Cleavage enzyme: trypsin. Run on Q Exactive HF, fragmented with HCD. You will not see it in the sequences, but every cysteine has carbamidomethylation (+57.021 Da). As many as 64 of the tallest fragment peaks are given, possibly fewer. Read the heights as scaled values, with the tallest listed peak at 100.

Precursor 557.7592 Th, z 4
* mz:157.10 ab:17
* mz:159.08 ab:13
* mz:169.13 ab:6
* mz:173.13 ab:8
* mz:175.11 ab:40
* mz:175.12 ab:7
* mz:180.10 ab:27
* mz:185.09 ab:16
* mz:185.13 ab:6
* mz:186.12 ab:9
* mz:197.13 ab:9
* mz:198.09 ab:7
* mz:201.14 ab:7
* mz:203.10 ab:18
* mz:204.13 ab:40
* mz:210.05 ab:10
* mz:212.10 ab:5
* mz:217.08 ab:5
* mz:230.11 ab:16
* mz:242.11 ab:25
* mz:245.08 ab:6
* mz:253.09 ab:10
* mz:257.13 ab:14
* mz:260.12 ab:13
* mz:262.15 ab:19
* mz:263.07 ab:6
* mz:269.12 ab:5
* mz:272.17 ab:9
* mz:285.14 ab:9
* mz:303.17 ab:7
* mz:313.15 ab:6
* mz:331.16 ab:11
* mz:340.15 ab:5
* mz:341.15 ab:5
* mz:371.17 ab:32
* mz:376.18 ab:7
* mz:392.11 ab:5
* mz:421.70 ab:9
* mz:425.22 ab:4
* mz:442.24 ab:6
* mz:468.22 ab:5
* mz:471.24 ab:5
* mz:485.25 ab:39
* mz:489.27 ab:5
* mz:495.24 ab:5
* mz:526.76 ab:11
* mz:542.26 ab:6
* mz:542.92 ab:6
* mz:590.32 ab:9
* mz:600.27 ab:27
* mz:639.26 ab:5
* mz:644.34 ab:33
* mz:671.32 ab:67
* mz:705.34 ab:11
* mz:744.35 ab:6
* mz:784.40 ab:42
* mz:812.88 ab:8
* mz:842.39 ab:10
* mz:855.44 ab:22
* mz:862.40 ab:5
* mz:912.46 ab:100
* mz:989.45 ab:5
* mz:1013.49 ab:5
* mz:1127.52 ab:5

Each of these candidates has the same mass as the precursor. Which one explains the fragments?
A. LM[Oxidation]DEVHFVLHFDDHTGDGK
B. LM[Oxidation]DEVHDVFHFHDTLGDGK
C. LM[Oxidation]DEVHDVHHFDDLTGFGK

B, which is LM[Oxidation]DEVHDVFHFHDTLGDGK. Matched ions (b and y): 6 for A, 12 for B and 5 for C.

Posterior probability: 0.99
Fragment ions: [(186.12, "y2-H2O"), (197.13, "b2-CH4SO"), (204.13, "y2"), (371.17, "b6^2"), (376.18, "y4"), (421.70, "y8^2"), (489.27, "y5"), (495.24, "y9^2"), (542.26, "y14^3"), (590.32, "y6"), (705.34, "y7"), (744.35, "y13^2"), (812.88, "y14^2"), (842.39, "y8")]
Further peaks fit a co-eluting peptide: TTGALADYFR, charge 2, m/z 557.78; its peaks: b2 203.10, b3 260.12, b4 331.16, y3 485.25, y4 600.27, y5 671.32, y6 784.40, y7 855.44, y8 912.46